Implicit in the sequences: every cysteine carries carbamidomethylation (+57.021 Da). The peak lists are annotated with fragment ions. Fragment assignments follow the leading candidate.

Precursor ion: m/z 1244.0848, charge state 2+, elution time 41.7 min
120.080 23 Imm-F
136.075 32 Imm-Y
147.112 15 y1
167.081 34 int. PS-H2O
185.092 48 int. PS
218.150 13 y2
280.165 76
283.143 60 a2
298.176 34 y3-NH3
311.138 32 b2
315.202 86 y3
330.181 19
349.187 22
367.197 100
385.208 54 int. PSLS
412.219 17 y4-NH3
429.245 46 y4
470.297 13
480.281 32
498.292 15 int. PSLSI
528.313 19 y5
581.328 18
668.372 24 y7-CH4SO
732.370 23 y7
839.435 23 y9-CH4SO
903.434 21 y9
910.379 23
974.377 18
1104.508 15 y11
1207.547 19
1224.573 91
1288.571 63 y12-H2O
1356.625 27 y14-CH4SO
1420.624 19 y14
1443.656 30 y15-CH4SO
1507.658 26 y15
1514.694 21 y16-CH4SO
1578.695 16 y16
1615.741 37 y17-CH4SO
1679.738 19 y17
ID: FYPSLSITASGGW[+15.9949]SNGNGM[+15.9949]VNPAK, 70%
Observed mass: 2486.155 Da

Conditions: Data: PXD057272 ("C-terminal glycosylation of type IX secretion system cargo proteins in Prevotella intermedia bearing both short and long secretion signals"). The sample material stems from Prevotella intermedia ATCC 25611 = DSM 20706. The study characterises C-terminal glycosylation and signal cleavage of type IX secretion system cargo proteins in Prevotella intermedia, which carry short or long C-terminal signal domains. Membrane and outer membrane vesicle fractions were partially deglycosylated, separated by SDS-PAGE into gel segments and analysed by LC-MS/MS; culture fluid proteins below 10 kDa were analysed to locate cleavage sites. Experimental condition: strain: ATCC 25611; medium: brain-heart infusion and tryptic soy broth with hemin, vitamin K and cysteine; time: 24 h growth. The proteins were cleaved with trypsin. The data come from Orbitrap Fusion Lumos.